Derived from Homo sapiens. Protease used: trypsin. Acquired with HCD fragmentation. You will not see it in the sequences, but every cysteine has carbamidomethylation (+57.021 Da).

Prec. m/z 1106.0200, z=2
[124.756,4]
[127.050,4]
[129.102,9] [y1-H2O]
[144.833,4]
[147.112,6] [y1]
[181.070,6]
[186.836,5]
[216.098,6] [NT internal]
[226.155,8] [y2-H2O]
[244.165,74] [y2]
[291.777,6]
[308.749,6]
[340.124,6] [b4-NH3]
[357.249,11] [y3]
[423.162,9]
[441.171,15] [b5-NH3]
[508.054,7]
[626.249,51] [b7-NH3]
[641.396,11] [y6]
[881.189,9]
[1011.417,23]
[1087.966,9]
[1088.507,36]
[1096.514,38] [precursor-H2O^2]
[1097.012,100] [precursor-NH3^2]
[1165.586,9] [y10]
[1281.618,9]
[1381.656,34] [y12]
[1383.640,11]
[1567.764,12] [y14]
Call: QGGNTNASVTDEEEHGNILPK picked at isotope +1, probability 0.90
Elemental formula: C90H144N28O37 | Theoretical neutral mass: 2209.0247 Da | Intensity explained: 72% | Cleavages seen: 7 of 20 | Species: Homo sapiens | Stretches of unproven order: Q1-A7, S8-V9, T10-D11, E12-H15, G16-I18